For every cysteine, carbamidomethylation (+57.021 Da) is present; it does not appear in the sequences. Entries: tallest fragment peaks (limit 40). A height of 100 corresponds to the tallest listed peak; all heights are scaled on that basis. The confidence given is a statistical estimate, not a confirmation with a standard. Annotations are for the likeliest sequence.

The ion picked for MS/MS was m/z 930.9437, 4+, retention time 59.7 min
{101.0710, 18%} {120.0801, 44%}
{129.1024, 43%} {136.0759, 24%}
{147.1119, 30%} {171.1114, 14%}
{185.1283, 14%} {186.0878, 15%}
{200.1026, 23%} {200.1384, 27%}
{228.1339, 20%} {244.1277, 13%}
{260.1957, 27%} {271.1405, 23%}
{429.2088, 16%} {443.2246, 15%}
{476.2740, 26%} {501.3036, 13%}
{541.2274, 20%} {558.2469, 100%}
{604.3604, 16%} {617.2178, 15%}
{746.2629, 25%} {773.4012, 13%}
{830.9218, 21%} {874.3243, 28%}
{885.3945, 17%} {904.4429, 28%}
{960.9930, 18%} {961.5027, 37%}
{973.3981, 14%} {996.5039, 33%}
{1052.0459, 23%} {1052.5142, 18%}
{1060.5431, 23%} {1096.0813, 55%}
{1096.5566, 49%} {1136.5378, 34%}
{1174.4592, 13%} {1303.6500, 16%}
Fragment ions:
m/z 558.2469: b5
m/z 1096.0813: y19^2
m/z 120.0801: imm. F
m/z 129.1024: y1-H2O
m/z 961.5027: y16^2 M+1
m/z 996.5039: y17^2
m/z 147.1119: y1
m/z 904.4429: y15^2
m/z 260.1957: y2
m/z 200.1384: internal QV-CO
m/z 476.2740: y4
m/z 746.2629: internal PTECEE
m/z 1060.5431: y18^2
m/z 200.1026: internal AQ
m/z 1052.0459: y18-NH3^2
m/z 271.1405: internal AQA
m/z 830.9218: y14^2
m/z 228.1339: internal QV
m/z 541.2274: b5-NH3
m/z 101.0710: imm. Q
m/z 960.9930: y16^2
m/z 885.3945: b8
m/z 429.2088: b4
m/z 604.3604: y5
m/z 617.2178: internal PTECE
m/z 443.2246: internal KNAE
m/z 186.0878: internal NA
m/z 185.1283: internal AL
m/z 171.1114: internal VA
m/z 244.1277: b2
m/z 773.4012: y13^2
m/z 1174.4592: b10
First choice: DKNAEPTECEEQVAQALFDLENTNQELKSELK
Match probability: 99%
PTMs: only the fixed ones | Molecular formula: C156H250N42O61S | Explained intensity: 81% | Bonds covered: 16 of 31 | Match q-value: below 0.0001 | Neutral mass: 3719.746 Da | Residues whose order the peaks leave open: D1-K2, N3-A4, P6-E8, C9-E10, E11-V13, L20-L27, S29-E30

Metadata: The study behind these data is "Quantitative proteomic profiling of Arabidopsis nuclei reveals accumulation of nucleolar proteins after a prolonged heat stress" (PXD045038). The sample was taken from Arabidopsis thaliana. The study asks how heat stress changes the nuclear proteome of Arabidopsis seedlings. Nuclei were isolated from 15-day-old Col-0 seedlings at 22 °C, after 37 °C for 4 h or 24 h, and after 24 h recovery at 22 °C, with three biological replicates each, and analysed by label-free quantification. The sample: strain: Col-0; material: seedling nuclei; time: 15-day-old seedlings; medium: MS medium with 1% sucrose; extract: nuclear protein extract. The proteins had been digested by trypsin. The measurements were made on Q Exactive Plus.